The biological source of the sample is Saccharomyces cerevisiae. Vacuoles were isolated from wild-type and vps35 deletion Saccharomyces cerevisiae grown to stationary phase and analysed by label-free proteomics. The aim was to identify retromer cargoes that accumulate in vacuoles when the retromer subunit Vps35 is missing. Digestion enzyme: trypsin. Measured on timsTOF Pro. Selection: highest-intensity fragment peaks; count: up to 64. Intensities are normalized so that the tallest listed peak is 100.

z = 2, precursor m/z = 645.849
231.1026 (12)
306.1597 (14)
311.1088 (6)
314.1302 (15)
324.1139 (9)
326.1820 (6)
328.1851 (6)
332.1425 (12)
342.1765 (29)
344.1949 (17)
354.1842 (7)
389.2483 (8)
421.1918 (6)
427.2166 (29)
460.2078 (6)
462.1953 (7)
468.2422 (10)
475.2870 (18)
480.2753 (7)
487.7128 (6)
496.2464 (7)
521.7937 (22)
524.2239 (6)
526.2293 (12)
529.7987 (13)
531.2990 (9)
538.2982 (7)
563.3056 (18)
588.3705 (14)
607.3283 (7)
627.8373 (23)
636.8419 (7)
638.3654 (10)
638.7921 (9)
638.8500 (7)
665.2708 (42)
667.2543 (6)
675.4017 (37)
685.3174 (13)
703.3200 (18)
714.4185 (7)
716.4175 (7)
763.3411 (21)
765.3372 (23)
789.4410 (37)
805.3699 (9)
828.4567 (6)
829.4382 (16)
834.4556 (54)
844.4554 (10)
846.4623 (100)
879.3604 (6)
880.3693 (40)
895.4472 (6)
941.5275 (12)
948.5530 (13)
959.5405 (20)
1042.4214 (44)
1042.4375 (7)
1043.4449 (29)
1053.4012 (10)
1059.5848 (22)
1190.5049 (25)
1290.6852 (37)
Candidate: ETTLGNSLLQSK (0.99)
Modified residues: none; Formula: C54H95N15O21; Share of listed intensity explained: 41%; Backbone bonds with an ion: 6 of 11; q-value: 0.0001; Taxon: Saccharomyces cerevisiae
Identified fragments: {"y_8+": 846.46, "y_7+": 789.44, "y_6+": 675.40, "parent+": 1290.69, "b_4-H2O+": 427.22, "y_10-H2O++": 521.79, "y_9+": 959.54, "y_4+": 475.29, "b_7+": 703.32, "y_3-H2O+": 344.19, "y_8-NH3+": 829.44, "b_3-H2O+": 314.13, "y_5+": 588.37, "b_7-H2O+": 685.32, "b_3+": 332.14, "y_9-H2O+": 941.53, "parent-H2O++": 636.84, "y_9++": 480.28, "y_8-H2O+": 828.46}